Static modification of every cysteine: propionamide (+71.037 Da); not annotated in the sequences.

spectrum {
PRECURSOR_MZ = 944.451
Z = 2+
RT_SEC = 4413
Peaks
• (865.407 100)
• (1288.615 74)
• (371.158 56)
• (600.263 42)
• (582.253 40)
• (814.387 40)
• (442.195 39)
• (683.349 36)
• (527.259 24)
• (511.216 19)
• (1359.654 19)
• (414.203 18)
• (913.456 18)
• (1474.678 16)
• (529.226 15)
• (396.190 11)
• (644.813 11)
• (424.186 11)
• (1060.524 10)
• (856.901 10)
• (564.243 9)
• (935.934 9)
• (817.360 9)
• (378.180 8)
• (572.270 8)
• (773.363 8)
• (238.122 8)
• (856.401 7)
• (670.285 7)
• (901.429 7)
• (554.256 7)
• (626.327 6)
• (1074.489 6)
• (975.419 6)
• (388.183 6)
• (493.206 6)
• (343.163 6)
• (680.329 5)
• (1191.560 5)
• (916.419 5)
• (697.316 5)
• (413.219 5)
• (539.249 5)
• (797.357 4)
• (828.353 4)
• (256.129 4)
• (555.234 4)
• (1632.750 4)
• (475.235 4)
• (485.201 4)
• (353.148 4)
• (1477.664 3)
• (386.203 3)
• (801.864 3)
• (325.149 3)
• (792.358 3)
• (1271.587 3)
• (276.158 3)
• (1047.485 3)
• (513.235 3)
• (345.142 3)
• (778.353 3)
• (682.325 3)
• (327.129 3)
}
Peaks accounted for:
865.407: y16++
1288.615: y11
371.158: int PSAD
600.263: b7
582.253: b7-H2O
814.387: y7
442.195: int PSADA
683.349: y6
527.259: y4
511.216: b6-H2O
1359.654: y12
414.203: b5
913.456: y8
1474.678: y13
529.226: b6
396.190: b5-H2O
644.813: y11++
1060.524: y9
856.901: y16-NH3++
935.934: prec-NH3++
572.270: a7
773.363: y14++
238.122: b3-H2O
856.401: y16-H2O++
626.327: y5
1074.489: b11
975.419: b10
343.163: b4
680.329: y12++
1191.560: y10
697.316: b8
413.219: y3
539.249: int PSADAP
797.357: y7-NH3
828.353: b9
256.129: b3
1632.750: y15
475.235: int PMFV
386.203: a5
325.149: b4-H2O
1271.587: y11-NH3
276.158: y2
345.142: int SADA
Best candidate: SAPSADAPMFVMGVNHEK
How sure: high
Molecular formula: C81H126N22O26S2; Calculated monoisotopic mass: 1886.8655 Da; Bond coverage: 15 of 17; Source protein: Glyceraldehyde-3-phosphate dehydrogenase (GAPDH, P04406); Organism: Homo sapiens; Measured neutral mass: 1886.887 Da

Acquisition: This one is from Homo sapiens. Sample conditions: material: cerebral cortex; clinical group: chronic traumatic encephalopathy; extract: sarkosyl-insoluble fraction. Digestion protease: trypsin. Recorded on timsTOF Pro.